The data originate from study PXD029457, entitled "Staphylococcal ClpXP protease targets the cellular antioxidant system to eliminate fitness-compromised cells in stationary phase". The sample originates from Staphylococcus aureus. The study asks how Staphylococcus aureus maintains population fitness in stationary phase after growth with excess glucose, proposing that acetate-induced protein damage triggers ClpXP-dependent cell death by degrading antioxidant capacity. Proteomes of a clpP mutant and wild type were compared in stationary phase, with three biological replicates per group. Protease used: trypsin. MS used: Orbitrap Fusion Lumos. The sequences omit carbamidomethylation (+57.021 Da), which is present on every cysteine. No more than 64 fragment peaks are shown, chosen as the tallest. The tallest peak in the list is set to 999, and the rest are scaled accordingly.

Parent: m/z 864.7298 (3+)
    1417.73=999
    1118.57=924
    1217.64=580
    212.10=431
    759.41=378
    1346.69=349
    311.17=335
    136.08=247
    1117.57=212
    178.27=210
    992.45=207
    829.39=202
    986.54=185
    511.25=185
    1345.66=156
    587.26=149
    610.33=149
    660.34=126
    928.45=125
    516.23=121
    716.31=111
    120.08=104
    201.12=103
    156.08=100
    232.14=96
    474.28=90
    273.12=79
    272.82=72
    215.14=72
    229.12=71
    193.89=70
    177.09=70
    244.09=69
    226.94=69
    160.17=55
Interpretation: YFDQDAFLSQSGQLYLEAAAM[+15.9949]AH 90%
Modified residues: oxidation on M21
Molecular formula: C116H166N28O38S
Intensity explained: 15%
Bonds covered: 5 of 22
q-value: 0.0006
Organism: Staphylococcus aureus
Neutral mass: 2591.168 Da
Peptide ends: one end was not made by the enzyme
Matched peaks: 120.08 immonium F, 136.08 immonium Y, 156.08 y1, 587.26 y6, 716.31 y7, 829.39 y8, 992.45 y9